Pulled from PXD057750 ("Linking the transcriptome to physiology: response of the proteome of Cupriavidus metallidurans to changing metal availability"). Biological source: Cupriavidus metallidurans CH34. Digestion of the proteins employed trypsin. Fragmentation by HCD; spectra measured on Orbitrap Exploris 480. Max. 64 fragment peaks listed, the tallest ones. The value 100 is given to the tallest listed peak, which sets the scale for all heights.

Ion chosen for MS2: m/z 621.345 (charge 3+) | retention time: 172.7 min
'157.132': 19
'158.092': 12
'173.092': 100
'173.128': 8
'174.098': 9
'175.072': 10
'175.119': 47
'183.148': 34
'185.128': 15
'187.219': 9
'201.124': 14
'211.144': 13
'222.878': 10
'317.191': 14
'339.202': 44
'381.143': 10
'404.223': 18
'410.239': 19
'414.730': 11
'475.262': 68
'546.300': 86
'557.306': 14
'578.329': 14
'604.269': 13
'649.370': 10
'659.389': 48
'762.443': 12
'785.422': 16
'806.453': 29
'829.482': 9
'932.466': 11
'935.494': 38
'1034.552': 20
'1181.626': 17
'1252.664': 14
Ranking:
  TAVPLQAFVEFLAATQR | secure, 99%
Modifications: none
Theoretical neutral mass: 1861.0098 Da
Backbone bonds with an ion: 11 of 16
Protein: Acyl-[acyl-carrier-protein]--UDP-N-acetylglucosamine O-acyltransferase (lpxA, Q1LNE6)
Protein positions: 247-263
Measured neutral mass: 1861.013 Da
Ions assigned:
'157.132': 19 [internal-LA-CO]
'158.092': 12 [y1-NH3]
'173.092': 100 [b2]
'173.128': 8 [none]
'174.098': 9 [none]
'175.072': 10 [none]
'175.119': 47 [y1]
'183.148': 34 [internal-PL-CO]
'185.128': 15 [internal-LA]
'187.219': 9 [none]
'201.124': 14 [none]
'211.144': 13 [internal-PL]
'222.878': 10 [none]
'317.191': 14 [none]
'339.202': 44 [internal-PLQ]
'381.143': 10 [none]
'404.223': 18 [y3]
'410.239': 19 [internal-PLQA]
'414.730': 11 [none]
'475.262': 68 [y4]
'546.300': 86 [y5]
'557.306': 14 [internal-PLQAF]
'578.329': 14 [none]
'604.269': 13 [none]
'649.370': 10 [none]
'659.389': 48 [y6]
'762.443': 12 [none]
'785.422': 16 [none]
'806.453': 29 [y7]
'829.482': 9 [none]
'932.466': 11 [none]
'935.494': 38 [y8]
'1034.552': 20 [y9]
'1181.626': 17 [y10]
'1252.664': 14 [y11]